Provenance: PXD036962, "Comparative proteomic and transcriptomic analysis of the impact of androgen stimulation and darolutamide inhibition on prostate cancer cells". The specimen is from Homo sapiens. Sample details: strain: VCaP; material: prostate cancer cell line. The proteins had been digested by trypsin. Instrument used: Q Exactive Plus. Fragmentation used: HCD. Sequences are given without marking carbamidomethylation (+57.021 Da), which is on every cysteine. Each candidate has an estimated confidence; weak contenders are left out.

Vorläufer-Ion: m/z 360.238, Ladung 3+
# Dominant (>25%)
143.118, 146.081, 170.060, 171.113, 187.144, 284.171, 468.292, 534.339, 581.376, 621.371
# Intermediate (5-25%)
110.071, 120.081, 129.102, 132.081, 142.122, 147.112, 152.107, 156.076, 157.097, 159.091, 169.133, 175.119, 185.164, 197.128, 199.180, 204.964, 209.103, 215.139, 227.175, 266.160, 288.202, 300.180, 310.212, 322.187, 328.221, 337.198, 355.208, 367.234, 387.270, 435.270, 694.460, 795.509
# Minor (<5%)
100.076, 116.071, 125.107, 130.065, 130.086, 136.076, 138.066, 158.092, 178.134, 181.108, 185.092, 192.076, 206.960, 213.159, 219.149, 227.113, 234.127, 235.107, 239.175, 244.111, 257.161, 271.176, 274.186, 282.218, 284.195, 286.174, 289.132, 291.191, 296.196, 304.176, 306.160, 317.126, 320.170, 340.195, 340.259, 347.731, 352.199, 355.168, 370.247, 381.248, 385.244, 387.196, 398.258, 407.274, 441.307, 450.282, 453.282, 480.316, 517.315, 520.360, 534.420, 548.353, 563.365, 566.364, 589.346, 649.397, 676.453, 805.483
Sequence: AVLTILLAHK
Confidence: 0.99
Modified residues: none
Formula: C51H91N13O12
Backbone bonds with an ion: 8 of 9
Protein: Zinc finger C3HC-type protein 1 (ZC3HC1, Q86WB0)
Protein positions: 460-469
Organism: Homo sapiens
Neutral mass: 1077.692 Da
Order taken from the database: A1-V2
Peak annotations:
ion	m/z
imm. H	110.071
y1-H2O	129.102
y1-NH3	130.086
a2	143.118
y1	147.112
b2	171.113
y2-H2O	266.160
y2	284.171
b3	284.195
y5^2	291.191
internal LTI-H2O	310.212
internal LAH	322.187
internal LTI	328.221
y3-H2O	337.198
internal ILL	340.259
y6^2	347.731
y3	355.208
b4-H2O	367.234
b4	385.244
y7^2	398.258
internal LLAH	435.270
internal LTIL	441.307
y4-H2O	450.282
y4	468.292
b5-H2O	480.316
y5	581.376
y6	694.460
y7	795.509